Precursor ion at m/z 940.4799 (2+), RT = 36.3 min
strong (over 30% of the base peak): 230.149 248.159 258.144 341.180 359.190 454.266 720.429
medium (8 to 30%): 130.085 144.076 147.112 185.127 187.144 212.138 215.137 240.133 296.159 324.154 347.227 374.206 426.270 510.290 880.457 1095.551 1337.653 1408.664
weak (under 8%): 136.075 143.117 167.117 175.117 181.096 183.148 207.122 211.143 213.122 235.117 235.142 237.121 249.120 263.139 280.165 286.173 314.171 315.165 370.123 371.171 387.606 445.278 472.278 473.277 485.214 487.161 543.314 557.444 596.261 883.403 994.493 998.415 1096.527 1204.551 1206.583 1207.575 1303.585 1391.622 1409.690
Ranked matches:
#1 [Carbamidomethyl]-SITIANQTNC[Carbamidomethyl]PLYVTK (prob. 0.75)
Precursor neutral mass: 1878.945 Da
Assignments:
* 130.085 = y1-NH3
* 136.075 = imm Y
* 147.112 = y1
* 183.148 = int(PL-CO)
* 185.127 = int(IA)
* 187.144 = int(IT-CO)
* 211.143 = int(PL)
* 215.137 = int(IT)
* 230.149 = a2
* 235.142 = int(YV-CO)
* 240.133 = b2-H2O
* 248.159 = y2
* 258.144 = b2
* 263.139 = int(YV)
* 286.173 = int(TIA)
* 341.180 = b3-H2O
* 347.227 = y3
* 359.190 = b3
* 371.171 = int(C[Carbamidomethyl]PL)
* 374.206 = int(PLY)
* 454.266 = b4-H2O
* 472.278 = b4
* 473.277 = int(PLYV)
* 485.214 = int(NC[Carbamidomethyl]PL)
* 510.290 = y4
* 543.314 = b5
* 720.429 = y6
* 880.457 = y7
* 994.493 = y8
* 1095.551 = y9
* 1206.583 = y10-NH3
* 1337.653 = y11
* 1408.664 = y12

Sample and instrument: Enzyme used for proteolysis: trypsin. Fragment ions were generated by HCD.